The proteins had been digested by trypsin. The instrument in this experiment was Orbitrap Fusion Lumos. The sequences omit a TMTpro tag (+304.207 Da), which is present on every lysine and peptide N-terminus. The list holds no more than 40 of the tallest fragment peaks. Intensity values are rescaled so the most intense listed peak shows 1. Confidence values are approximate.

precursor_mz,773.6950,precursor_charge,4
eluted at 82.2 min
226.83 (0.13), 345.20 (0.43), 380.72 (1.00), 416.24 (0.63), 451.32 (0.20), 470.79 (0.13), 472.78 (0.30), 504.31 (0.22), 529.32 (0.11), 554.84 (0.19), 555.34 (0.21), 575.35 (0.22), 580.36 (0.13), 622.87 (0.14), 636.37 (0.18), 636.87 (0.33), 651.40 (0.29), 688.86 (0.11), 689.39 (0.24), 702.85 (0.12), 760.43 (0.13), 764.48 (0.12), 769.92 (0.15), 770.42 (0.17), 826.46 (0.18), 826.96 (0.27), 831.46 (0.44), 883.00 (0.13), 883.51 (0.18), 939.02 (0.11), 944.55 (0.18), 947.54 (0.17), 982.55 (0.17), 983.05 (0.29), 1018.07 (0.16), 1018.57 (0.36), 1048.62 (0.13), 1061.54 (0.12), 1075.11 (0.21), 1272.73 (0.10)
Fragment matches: b7 (831.46), y15^2 13C (1018.57), y14^2 13C (983.05), y11^2 13C (826.96), b5 (689.39), b3 (504.31), b4 (575.35), b8 (944.55), y12^2 13C (883.51), y11^2 (826.46), y10^2 13C (770.42), y14^2 (982.55), y15^2 (1018.07), y10^2 (769.92), b6 (760.43), y12^2 (883.00)
Best match: AGAANAALLAAQILATHDKELHQR [90%]
Mods: only the fixed ones
Elemental formula: C123[13C]14H229N37[15N]4O39
Mass error: -1.2 ppm
Bonds covered: 11 of 23
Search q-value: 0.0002
Neutral mass: 3090.751 Da